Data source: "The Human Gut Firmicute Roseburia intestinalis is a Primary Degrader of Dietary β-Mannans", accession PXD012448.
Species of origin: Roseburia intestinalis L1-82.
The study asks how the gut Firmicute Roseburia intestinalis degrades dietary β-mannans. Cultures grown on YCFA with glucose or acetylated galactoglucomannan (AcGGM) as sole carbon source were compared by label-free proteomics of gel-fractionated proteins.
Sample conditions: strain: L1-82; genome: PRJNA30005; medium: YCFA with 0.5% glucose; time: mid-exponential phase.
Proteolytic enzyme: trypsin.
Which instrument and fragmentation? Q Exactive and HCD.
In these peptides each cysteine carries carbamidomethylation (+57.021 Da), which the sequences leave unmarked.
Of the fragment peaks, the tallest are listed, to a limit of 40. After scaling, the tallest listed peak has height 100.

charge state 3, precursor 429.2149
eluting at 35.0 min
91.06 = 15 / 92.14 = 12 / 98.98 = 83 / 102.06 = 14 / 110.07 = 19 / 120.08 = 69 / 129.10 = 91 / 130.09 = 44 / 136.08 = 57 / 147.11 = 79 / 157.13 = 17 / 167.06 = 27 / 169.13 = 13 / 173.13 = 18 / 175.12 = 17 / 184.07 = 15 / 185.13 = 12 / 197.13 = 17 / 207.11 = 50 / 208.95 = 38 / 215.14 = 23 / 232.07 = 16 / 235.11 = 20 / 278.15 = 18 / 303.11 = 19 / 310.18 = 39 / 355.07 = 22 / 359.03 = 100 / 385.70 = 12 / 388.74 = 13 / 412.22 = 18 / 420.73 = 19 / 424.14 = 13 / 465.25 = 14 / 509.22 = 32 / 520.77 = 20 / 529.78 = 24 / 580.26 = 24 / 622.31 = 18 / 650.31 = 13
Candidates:
1) SFVTASLACAMK | 90%
Modified residues: only the fixed ones; Elemental formula: C55H92N14O17S2; Theoretical neutral mass: 1284.6206 Da; Error: +1.7 ppm; Cleavages seen: 5 of 11
Fragment ions:
imm. F	120.08
y1-H2O	129.10
y1-NH3	130.09
y1	147.11
a2	207.11
b2	235.11
y2	278.15
ACA internal	303.11
y4	509.22
y5	580.26